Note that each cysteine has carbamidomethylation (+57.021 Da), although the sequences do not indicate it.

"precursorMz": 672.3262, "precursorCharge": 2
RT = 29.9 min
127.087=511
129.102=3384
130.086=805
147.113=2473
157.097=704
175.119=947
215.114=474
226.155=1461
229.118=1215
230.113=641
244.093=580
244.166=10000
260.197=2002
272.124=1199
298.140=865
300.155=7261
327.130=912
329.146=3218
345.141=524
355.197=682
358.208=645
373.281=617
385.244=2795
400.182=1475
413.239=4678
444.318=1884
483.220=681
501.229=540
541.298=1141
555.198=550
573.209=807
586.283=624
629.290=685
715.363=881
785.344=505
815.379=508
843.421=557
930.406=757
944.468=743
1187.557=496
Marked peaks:
129.102	a1
130.086	y1-NH3
147.113	y1
157.097	b1
226.155	y2-H2O
230.113	internal TQ
244.093	internal DGA
244.166	y2
272.124	b2
298.140	internal PAE
329.146	b3
345.141	internal DGAT
355.197	y3-H2O
400.182	b4
483.220	b5-H2O
501.229	b5
541.298	y5
629.290	b6
715.363	y7
785.344	b8-H2O
843.421	y8
944.468	y9
1187.557	y12
Ranked matches:
1. [+43.0058]-IDGATQSSPAEPK, probability 99%
Mods: carbamylation on the N-terminus | Formula: C55H90N16O23 | Calculated mass: 1342.6365 Da | Matched intensity: 56% | Protein match: Leucine-rich repeat flightless-interacting protein 1 (LRRFIP1, Q32MZ4) | Taxon: Homo sapiens | Observed mass: 1342.638 Da | Stretches of unproven order: P9-E11

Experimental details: The sample originates from Homo sapiens. Recorded for this sample: clinical group: histologically normal; time: adult; material: CD4+ T cells; extract: basic reversed-phase peptide fractionation; method: basic reversed-phase fractionation, LTQ Orbitrap Elite; fraction: 08. Protease for the digest: trypsin. Fragmented by HCD.